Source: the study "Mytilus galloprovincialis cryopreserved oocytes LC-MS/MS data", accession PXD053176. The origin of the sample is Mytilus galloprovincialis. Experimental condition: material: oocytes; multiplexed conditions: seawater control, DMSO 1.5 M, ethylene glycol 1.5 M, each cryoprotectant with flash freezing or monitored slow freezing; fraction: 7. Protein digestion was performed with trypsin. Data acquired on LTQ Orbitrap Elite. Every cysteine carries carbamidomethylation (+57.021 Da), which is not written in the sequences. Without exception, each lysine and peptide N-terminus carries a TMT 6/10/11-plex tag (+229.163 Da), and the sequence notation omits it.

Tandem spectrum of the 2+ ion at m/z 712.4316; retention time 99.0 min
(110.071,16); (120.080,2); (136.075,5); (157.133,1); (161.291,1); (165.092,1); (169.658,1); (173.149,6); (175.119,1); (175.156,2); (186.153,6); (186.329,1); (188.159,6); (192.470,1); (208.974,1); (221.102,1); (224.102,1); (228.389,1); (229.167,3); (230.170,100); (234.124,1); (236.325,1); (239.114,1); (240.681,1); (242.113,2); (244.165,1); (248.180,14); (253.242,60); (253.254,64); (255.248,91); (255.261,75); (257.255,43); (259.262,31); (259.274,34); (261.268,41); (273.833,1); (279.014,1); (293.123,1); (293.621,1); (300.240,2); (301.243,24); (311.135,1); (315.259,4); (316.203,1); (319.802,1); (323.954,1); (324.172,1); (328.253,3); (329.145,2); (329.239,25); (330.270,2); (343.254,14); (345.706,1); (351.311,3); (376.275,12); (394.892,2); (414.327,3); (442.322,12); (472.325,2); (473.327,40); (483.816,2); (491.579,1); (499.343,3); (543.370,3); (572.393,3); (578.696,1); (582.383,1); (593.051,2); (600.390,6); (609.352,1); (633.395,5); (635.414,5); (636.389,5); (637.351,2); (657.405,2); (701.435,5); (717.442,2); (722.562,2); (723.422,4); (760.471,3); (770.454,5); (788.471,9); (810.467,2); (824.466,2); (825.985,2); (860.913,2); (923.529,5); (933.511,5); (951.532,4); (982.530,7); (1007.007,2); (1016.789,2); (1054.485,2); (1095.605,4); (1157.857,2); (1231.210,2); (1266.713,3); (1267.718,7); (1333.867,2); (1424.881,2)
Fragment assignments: y1 (376.275); y2 (473.327); y3 (636.389); y4 (723.422); y5 (824.466); y7 (982.530); b1 (329.239); b2 (442.322); b3 (499.343); b4 (600.390); b5 (701.435); b6 (788.471); b7 (951.532); b4-H2O (582.383); b6-H2O (770.454); b7-H2O (933.511); a1 (301.243); a2 (414.327); a4 (572.393); a6 (760.471); Y immonium (136.075); cleaved tag (230.170)
Peptide call: VLGTTSYPK
How sure: 99%
Also possible: none found
Chemical formula: C60[13C]8H112N12[15N]2O18 | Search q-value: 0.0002 | Neutral mass: 1422.849 Da | Residues whose order the peaks leave open: none